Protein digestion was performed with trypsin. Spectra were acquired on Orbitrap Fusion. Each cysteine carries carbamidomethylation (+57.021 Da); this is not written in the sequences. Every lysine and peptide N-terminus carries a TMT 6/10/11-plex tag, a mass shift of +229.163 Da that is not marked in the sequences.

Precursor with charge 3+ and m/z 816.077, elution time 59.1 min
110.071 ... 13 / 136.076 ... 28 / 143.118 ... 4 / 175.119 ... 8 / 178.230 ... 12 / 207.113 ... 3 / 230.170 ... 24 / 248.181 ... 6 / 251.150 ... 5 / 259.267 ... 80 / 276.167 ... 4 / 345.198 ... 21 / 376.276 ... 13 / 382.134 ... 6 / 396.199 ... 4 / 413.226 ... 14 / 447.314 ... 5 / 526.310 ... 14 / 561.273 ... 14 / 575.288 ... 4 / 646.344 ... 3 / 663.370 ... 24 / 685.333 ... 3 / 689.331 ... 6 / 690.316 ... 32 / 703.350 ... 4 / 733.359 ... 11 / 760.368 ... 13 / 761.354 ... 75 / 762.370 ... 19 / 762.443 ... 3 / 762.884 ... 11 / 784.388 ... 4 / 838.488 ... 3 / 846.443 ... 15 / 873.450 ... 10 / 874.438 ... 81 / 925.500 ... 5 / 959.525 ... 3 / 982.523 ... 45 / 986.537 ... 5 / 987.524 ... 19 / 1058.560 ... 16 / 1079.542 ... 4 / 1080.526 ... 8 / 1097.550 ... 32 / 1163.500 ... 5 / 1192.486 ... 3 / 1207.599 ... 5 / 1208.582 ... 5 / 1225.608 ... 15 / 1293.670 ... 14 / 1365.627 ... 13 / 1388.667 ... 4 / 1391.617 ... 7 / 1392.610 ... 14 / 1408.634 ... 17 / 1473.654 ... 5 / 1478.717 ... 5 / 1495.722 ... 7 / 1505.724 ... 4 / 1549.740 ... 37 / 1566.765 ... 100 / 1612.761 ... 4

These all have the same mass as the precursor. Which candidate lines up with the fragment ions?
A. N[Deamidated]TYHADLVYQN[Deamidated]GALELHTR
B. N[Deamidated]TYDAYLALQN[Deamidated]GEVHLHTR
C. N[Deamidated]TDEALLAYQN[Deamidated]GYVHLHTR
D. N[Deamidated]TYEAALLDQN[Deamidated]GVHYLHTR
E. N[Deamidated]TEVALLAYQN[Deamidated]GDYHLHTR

The answer is C, N[Deamidated]TDEALLAYQN[Deamidated]GYVHLHTR. Matches among the b and y ions: 6 for A, 8 for B, 18 for C, 10 for D and 8 for E.

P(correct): 99%
Identified fragments: 110.071 (Imm-H), 136.076 (Imm-Y), 175.119 (y1), 230.170 (tag ion), 251.150 (internal-HL), 276.167 (y2), 345.198 (b1), 396.199 (y3-NH3), 413.226 (y3), 526.310 (y4), 561.273 (b3), 646.344 (y5-NH3), 663.370 (y5), 690.316 (b4), 733.359 (a5), 761.354 (b5), 762.443 (y6), 846.443 (a6), 874.438 (b6), 925.500 (y7), 959.525 (a7), 982.523 (y8), 987.524 (b7), 1058.560 (b8), 1079.542 (y9-H2O), 1080.526 (y9-NH3), 1097.550 (y9), 1207.599 (y10-H2O), 1208.582 (y10-NH3), 1225.608 (y10), 1388.667 (y11)